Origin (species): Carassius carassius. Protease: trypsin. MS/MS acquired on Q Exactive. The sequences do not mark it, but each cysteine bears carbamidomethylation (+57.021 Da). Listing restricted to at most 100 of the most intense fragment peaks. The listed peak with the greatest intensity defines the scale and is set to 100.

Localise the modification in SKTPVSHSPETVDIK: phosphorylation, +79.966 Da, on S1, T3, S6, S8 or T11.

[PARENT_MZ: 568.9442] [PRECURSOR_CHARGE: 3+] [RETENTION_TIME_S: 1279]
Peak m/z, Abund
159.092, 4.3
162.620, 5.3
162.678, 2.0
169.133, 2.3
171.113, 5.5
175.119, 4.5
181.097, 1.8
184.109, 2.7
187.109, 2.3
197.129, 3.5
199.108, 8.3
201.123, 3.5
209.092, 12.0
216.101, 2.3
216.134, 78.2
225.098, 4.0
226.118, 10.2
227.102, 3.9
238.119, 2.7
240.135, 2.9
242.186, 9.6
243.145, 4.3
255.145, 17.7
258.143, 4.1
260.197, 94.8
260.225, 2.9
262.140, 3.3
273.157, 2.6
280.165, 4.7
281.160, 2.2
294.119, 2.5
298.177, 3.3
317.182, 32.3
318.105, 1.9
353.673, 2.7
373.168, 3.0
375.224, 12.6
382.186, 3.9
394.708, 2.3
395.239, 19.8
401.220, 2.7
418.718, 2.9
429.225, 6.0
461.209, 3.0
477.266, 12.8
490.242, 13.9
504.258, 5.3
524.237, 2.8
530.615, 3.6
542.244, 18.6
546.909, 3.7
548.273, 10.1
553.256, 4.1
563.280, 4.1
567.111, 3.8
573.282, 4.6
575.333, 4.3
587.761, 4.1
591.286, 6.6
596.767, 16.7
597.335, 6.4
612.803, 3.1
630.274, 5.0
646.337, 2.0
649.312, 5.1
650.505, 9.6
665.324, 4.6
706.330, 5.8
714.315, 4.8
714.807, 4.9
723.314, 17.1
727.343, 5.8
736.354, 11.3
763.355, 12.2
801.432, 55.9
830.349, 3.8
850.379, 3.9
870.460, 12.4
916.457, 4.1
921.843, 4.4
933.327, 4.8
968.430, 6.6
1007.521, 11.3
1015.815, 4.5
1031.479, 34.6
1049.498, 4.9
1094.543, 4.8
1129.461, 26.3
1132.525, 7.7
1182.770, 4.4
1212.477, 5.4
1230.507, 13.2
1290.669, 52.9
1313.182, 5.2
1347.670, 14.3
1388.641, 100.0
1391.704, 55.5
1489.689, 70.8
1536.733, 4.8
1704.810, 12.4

Site: S8. Peptide: SKTPVSHS[Phospho]PETVDIK. Agreement with y9²⁺ at 553.256 and y8 at 968.430 is found for S8 but not for S6. Modification at S8 explains y7²⁺ at 401.220, y5 at 575.333 and y7 at 801.432; modification at T11 does not. b3 at 317.182, y10²⁺ at 596.767 and y12 at 1388.641 can be explained by S8 but not by T3.

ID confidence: 0.99
Peak identities: 1388.641 is y12 | 260.197 is y2 | 216.134 is b2 | 1489.689 is y13 | 801.432 is y7 | 1391.704 is y13-H3PO4 | 1290.669 is y12-H3PO4 | 317.182 is b3 | 542.244 is internal PETVD | 723.314 is b13²⁺ | 596.767 is y10²⁺ | 375.224 is y3 | 1704.810 is p | 870.460 is y8-H3PO4 | 209.092 is internal PE-H2O | 1007.521 is y9-H3PO4 | 242.186 is y2-H2O | 199.108 is b2-NH3 | 968.430 is y8 | 504.258 is y9-H3PO4²⁺ | 714.807 is b13-NH3²⁺ | 714.315 is b13-H2O²⁺ | 1094.543 is y10-H3PO4 | 280.165 is internal TPV-H2O | 159.092 is b3²⁺ | 575.333 is y5 | 587.761 is y10-H2O²⁺ | 553.256 is y9²⁺ | 225.098 is internal SH | 227.102 is internal PE | 201.123 is internal TV | 197.129 is internal PV | 298.177 is internal TPV | 401.220 is y7²⁺ | 187.109 is internal VS | 169.133 is internal PV-CO